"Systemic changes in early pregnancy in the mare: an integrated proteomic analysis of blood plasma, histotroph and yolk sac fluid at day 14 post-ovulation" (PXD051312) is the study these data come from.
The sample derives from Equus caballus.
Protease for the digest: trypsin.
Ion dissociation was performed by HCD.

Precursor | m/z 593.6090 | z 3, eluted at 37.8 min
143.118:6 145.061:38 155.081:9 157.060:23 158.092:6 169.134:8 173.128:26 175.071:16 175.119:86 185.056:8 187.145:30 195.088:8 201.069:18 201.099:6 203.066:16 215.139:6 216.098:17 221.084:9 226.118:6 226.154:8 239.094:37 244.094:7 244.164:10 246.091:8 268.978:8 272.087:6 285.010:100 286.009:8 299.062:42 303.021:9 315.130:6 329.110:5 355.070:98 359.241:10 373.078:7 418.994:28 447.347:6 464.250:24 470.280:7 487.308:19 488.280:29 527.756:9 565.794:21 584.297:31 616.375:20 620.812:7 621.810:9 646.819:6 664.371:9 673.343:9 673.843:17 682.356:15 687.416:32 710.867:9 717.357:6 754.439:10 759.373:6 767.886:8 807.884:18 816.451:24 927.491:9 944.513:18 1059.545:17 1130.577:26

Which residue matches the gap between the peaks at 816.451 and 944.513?
Here the gap is 128.062, a match for glutamine (Q) with its residue mass of 128.059.

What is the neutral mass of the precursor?
In daltons, 1777.805, from (m/z − 1.00728) × 3.

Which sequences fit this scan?
#1 SGSDSSQADQEAKELAR, confident, 99%

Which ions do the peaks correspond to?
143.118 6 ?
145.061 38 b2
155.081 9 ?
157.060 23 ?
158.092 6 y1-NH3
169.134 8 ?
173.128 26 ?
175.071 16 ?
175.119 86 y1
185.056 8 ?
187.145 30 ?
195.088 8 ?
201.069 18 ?
201.099 6 ?
203.066 16 ?
215.139 6 ?
216.098 17 ?
221.084 9 ?
226.118 6 ?
226.154 8 ?
239.094 37 ?
244.094 7 ?
244.164 10 ?
246.091 8 ?
268.978 8 ?
272.087 6 ?
285.010 100 ?
286.009 8 ?
299.062 42 ?
303.021 9 ?
315.130 6 int(QAD)
329.110 5 b4-H2O
355.070 98 ?
359.241 10 y3
373.078 7 ?
418.994 28 ?
447.347 6 ?
464.250 24 y8-NH3(2+)
470.280 7 y4-H2O
487.308 19 ?
488.280 29 y4
527.756 9 ?
565.794 21 y10(2+)
584.297 31 ?
616.375 20 y5
620.812 7 y11-H2O(2+)
621.810 9 ?
646.819 6 ?
664.371 9 ?
673.343 9 y12(2+)
673.843 17 ?
682.356 15 ?
687.416 32 y6
710.867 9 ?
717.357 6 ?
754.439 10 ?
759.373 6 ?
767.886 8 ?
807.884 18 ?
816.451 24 y7
927.491 9 y8-NH3
944.513 18 y8
1059.545 17 y9
1130.577 26 y10

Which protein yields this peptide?
Ubiquitin-conjugating enzyme E2 J1 (UBE2J1, A0A9L0TF62), residues 204 to 220.

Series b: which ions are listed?
b2.

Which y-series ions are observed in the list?
y1, y3, y4, y5, y6, y7, y8, y9, y10 and y12.

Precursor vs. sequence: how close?
The error is -1.5 ppm, given a calculated m/z of 593.6099.